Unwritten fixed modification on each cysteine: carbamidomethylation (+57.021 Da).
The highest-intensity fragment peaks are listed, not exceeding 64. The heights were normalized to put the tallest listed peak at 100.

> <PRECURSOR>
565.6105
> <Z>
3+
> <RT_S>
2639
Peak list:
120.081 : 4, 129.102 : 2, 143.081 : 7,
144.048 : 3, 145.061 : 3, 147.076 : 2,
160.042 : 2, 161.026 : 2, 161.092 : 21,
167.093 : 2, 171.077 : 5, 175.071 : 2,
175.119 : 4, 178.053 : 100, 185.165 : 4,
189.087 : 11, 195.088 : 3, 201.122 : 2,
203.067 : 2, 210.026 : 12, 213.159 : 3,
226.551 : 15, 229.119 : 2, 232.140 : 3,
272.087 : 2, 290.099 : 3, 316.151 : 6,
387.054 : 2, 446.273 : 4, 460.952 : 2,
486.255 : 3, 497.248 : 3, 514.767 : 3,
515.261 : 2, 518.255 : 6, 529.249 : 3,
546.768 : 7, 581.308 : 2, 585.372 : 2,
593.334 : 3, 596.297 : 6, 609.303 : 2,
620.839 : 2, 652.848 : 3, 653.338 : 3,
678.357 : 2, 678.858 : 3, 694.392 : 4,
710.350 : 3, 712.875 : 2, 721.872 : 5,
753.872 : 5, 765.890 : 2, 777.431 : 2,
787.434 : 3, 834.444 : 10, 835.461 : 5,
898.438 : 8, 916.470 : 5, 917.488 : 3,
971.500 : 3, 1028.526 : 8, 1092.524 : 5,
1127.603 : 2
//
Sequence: TSSDLVGHGM[Oxidation]TFTIGR
Estimated confidence: 99%
Mods: oxidation on M10 | Molecular formula: C71H115N21O25S | Monoisotopic mass: 1693.8094 Da | Precursor error: +0.2 ppm | Explained intensity: 43% | Measured neutral mass: 1693.810 Da | Order not shown by the fragments: T1-S2, G9-M10, T13-I14
Peak annotations:
120.081  immonium F
161.092  a2
171.077  b2-H2O
175.119  y1
189.087  b2
232.140  y2
272.087  int SSD-H2O
290.099  int SSD
316.151  int SDL
446.273  y4
486.255  y9-CH4SO(2+)
514.767  y10-CH4SO(2+)
518.255  y9(2+)
546.768  y10(2+)
593.334  y5
596.297  y11(2+)
620.839  y12-CH4SO(2+)
652.848  y12(2+)
678.357  y13-CH4SO(2+)
678.858  y13-CH4SO(2+)+i
694.392  y6
710.350  y13(2+)
721.872  y14-CH4SO(2+)
753.872  y14(2+)
777.431  y7-CH4SO
834.444  y8-CH4SO
898.438  y8
971.500  y9-CH4SO
1028.526  y10-CH4SO
1092.524  y10
1127.603  y11-CH4SO

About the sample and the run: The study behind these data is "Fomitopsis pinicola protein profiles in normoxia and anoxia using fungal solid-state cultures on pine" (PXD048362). Taxonomy: Fomitopsis pinicola. The protease here was trypsin. Tandem mass spectra were obtained on Orbitrap Exploris 480.